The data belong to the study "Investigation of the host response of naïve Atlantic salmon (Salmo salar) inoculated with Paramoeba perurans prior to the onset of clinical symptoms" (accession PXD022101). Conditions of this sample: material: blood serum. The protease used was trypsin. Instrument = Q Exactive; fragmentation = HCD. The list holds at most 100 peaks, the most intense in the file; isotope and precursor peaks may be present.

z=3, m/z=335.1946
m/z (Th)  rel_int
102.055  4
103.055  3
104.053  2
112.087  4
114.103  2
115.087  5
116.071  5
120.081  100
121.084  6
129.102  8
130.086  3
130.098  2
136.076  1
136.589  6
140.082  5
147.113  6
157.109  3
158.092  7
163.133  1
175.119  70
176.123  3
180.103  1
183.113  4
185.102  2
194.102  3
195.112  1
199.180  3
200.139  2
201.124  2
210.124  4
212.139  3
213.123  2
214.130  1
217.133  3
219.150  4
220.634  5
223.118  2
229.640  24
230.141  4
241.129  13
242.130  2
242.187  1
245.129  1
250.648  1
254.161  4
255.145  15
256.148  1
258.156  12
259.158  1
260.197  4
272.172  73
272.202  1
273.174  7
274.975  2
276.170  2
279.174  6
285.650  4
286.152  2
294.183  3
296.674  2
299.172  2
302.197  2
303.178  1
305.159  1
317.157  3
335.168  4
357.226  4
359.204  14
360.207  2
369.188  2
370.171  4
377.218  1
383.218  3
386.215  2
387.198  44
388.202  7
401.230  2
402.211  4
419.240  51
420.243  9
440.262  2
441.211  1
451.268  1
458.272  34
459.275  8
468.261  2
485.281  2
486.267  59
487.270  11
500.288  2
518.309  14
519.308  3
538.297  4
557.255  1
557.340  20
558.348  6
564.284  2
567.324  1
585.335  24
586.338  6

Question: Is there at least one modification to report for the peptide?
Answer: No, none to report.

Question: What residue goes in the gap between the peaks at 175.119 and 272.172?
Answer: The match is proline (P): gap 97.053, residue mass 97.053.

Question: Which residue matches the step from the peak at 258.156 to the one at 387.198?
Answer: The step is 129.042; glutamate (E) has residue mass 129.043 and matches it.

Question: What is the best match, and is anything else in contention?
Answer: TREVVFPR [almost certain, 99%]

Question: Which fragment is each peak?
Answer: 120.081 imm. F, 272.172 y(2)+, 175.119 y(1)+, 486.267 b(4)+, 419.240 y(3)+, 387.198 b(3)+, 458.272 a(4)+, 585.335 b(5)+, 557.340 a(5)+, 255.145 y(2)-NH3+, 359.204 a(3)+, 518.309 y(4)+, 241.129 b(2)-NH3+, 258.156 b(2)+, 487.270 b(4)+ isotope, 420.243 y(3)+ isotope, 459.275 a(4)+ isotope, 158.092 y(1)-NH3+, 388.202 b(3)+ isotope, 273.174 y(2)+ isotope, 136.589 y(2)++, 121.084 imm. F isotope, 558.348 a(5)+ isotope, 586.338 b(5)+ isotope, 102.055 imm. E, 402.211 y(3)-NH3+, 254.161 y(2)-H2O+, 112.087 imm. R-NH3, 210.124 y(3)++, 370.171 b(3)-NH3+, 519.308 y(4)+ isotope, 176.123 y(1)+ isotope, 194.102 b(3)++, 157.109 y(1)-H2O+, 217.133 FP-CO internal, 401.230 y(3)-H2O+, 242.130 b(2)-NH3+ isotope, 369.188 b(3)-H2O+, 286.152 RE internal, 360.207 a(3)+ isotope, 468.261 b(4)-H2O+, 245.129 FP internal, 567.324 b(5)-H2O+, 256.148 y(2)-NH3+ isotope, 259.158 b(2)+ isotope